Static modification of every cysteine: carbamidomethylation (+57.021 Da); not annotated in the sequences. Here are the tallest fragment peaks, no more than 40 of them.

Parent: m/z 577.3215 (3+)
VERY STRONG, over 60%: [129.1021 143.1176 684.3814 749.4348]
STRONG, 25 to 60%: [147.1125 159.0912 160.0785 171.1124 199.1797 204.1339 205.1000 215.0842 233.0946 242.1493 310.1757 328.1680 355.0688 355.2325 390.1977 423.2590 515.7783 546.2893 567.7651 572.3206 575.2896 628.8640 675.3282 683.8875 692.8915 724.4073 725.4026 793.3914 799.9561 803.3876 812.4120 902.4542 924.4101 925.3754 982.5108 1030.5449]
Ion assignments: y1+ +K at 147.1125, y2+ +G at 204.1339, y4+ +GE at 390.1977, y6+ +GV at 546.2893, y7+ +E at 675.3282, y8+ +Q at 803.3876, y9+ +V at 902.4542, y10+ +K at 1030.5449, y10++ at 515.7783, y11++ +I at 572.3206, y12++ +L at 628.8640, y13++ +Q at 692.8915, y14++ +L at 749.4348, y15++ +T at 799.9561, b2+ +MT at 233.0946, y1-H2O+ at 129.1021, y13-H2O++ at 683.8875, y13-NH3++ at 684.3814, b2-H2O+ at 215.0842, b3-H2O+ at 328.1680, a2+ at 205.1000, int(LQ) at 242.1493, int(LQL) at 355.2325
Top hit: MTLQLIKVQEGVGEGK
Probability correct: 0.99
Chemical formula: C75H132N20O24S
Calculated monoisotopic mass: 1728.9444 Da
Precursor error: -1.0 ppm
Explained intensity: 62%
Source protein: Suppressor of SWI4 1 homolog (PPAN, Q9NQ55)
Position in protein: 279-294
Taxon: Homo sapiens
Neutral mass: 1728.943 Da

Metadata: Source organism: Homo sapiens. Digestion was done with trypsin. Peptides were fragmented with HCD.